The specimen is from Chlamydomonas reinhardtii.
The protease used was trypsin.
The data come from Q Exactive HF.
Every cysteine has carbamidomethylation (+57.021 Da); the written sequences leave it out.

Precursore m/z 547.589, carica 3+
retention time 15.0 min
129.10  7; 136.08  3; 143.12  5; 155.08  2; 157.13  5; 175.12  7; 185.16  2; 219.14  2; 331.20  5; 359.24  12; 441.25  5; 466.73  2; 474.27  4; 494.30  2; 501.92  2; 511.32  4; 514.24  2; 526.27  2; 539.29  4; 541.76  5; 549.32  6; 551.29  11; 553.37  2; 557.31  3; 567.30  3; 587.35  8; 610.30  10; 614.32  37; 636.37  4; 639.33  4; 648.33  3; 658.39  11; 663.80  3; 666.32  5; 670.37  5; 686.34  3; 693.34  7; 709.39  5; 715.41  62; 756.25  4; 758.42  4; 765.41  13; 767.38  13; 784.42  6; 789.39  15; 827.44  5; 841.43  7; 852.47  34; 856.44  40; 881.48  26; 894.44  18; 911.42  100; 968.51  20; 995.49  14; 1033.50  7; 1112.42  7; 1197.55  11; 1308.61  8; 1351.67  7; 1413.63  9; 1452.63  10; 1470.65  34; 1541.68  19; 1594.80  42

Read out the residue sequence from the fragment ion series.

The neutral mass calculated from the precursor m/z 547.589 and charge 3+ is 1639.745 Da.

y series read C-terminus first; origin at water plus a proton (19.018):
y1 175.12: +156.10 = R
y3 359.24: +184.12 = perhaps A + L/I (order unknown)
y4 474.27: +115.03 = D
y5 587.35: +113.08 = L/I
y6 658.39: +71.04 = A
y7 715.41: +57.02 = G
y8 852.47: +137.06 = H
y(n) 1197.55: +345.08 = unidentified residues
y(n) 1413.63: +216.08 = perhaps D + T, or E + S (order unknown)
y(n) 1470.65: +57.02 = G
y(n) 1541.68: +71.03 = A
The gap from the last y ion to the whole peptide (MH+) is 99.07, which corresponds to V

Combined: VAG(216.08 Da)(345.08 Da)HGALD(184.12 Da)R. These steps give only the mass of each gap. Each L may be isoleucine.

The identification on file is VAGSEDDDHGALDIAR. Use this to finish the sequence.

216.08 Da is SE, whose residues add up to 216.075.
345.08 Da is DDD, whose residues add up to 345.081.
184.12 Da is IA, whose residues add up to 184.121.
Its calculated mass is 1639.744 Da, and the precursor gives 1639.745.

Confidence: 0.99
Fragment annotation:
| m/z | ion |
|---|---|
| 143.12 | a2 |
| 175.12 | y1 |
| 359.24 | y3 |
| 474.27 | y4 |
| 541.76 | y10^2 |
| 587.35 | y5 |
| 658.39 | y6 |
| 663.80 | y12^2 |
| 715.41 | y7 |
| 852.47 | y8 |
| 1197.55 | y11 |
| 1413.63 | y13 |
| 1452.63 | y14-18 |
| 1470.65 | y14 |
| 1541.68 | y15 |